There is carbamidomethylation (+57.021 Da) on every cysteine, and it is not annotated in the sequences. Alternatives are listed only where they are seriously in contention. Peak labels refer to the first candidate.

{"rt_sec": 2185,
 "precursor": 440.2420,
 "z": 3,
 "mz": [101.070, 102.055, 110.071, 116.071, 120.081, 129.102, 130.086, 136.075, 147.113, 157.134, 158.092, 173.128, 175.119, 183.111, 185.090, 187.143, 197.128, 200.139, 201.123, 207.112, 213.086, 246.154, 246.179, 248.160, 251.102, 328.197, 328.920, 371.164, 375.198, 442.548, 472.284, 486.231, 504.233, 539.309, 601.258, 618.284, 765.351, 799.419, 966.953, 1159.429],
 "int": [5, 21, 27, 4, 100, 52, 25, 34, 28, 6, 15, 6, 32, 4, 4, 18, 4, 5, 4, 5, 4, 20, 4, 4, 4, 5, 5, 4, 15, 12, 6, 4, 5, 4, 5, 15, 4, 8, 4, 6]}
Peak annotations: y1 +R at 175.119, y2 +A at 246.154, y3 +E at 375.198, y5 +NE at 618.284, y6 +F at 765.351, b2 +AK at 200.139, b3 +Q at 328.197, y1-NH3 at 158.092, y4-H2O at 486.231, y5-NH3 at 601.258, b2-NH3 at 183.111, immonium Q at 101.070, immonium E at 102.055, immonium F at 120.081
Rank 1: AKQLIFNEEAR
Confidence: 50%
Lower-ranked matches: AKQLLFNEEAR (confidence 50%)
These differ only by I and L, which have the same mass.
Neutral mass: 1317.704 Da

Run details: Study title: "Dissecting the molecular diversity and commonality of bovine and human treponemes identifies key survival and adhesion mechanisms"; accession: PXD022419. Recorded for this sample: material: cell pellet. The protease here was trypsin. For these measurements the instrument was Q Exactive.